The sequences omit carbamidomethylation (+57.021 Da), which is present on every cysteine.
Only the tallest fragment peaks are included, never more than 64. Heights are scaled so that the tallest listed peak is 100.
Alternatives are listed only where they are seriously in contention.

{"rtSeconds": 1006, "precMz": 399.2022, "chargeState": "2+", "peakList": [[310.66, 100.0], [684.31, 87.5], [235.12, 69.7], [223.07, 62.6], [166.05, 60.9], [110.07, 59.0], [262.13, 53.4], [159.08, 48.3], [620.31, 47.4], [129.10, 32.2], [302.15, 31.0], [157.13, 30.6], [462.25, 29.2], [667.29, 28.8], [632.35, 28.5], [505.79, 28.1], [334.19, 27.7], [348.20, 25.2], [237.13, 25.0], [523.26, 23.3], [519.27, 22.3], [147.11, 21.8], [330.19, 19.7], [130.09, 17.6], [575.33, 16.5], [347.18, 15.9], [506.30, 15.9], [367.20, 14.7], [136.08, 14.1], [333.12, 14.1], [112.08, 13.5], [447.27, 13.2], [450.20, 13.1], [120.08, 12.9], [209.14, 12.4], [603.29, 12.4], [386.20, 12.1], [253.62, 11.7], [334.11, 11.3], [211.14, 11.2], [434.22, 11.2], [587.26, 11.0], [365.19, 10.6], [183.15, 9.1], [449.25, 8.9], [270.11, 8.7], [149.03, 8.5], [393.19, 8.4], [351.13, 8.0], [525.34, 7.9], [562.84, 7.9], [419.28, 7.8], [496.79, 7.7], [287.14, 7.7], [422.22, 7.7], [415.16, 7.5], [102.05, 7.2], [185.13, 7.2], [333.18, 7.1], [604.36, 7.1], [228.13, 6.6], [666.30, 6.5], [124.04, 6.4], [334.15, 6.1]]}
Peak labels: 166.05 y1+ +M(+15.99), 223.07 y2+ +G, 351.13 y3+ +Q, 450.20 y4+ +V, 587.26 y5+ +H, 684.31 y6+ +P, 211.14 b2+ +IP, 348.20 b3+ +H, 447.27 b4+ +V, 575.33 b5+ +Q, 632.35 b6+ +G, 102.05 y1-CH4SO+, 159.08 y2-CH4SO+, 287.14 y3-CH4SO+, 333.12 y3-H2O+, 334.11 y3-NH3+, 386.20 y4-CH4SO+, 523.26 y5-CH4SO+, 620.31 y6-CH4SO+, 667.29 y6-NH3+, 334.15 y6-NH3++, 330.19 b3-H2O+, 183.15 a2+, 419.28 a4+, 604.36 a6+, 367.20 p-CH4SO++, 334.19 internal-PHV, 365.19 internal-HVQ, 422.22 internal-HVQG, 462.25 internal-PHVQ, 519.27 internal-PHVQG, 110.07 H immonium
Candidate: IPHVQGM(+15.99) [very high, 99%]
Mods: oxidation on M7
Precursor mass error: -0.4 ppm
Share of listed intensity explained: 55%
Cleavages seen: 6 of 6
Observed mass: 796.390 Da
Stretches of unproven order: none

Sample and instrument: Conditions of this sample: run type: standard; material: synthetic tryptic peptide pool. Spectra were recorded on Orbitrap Fusion ETD using HCD fragmentation. Source: synthetic peptides.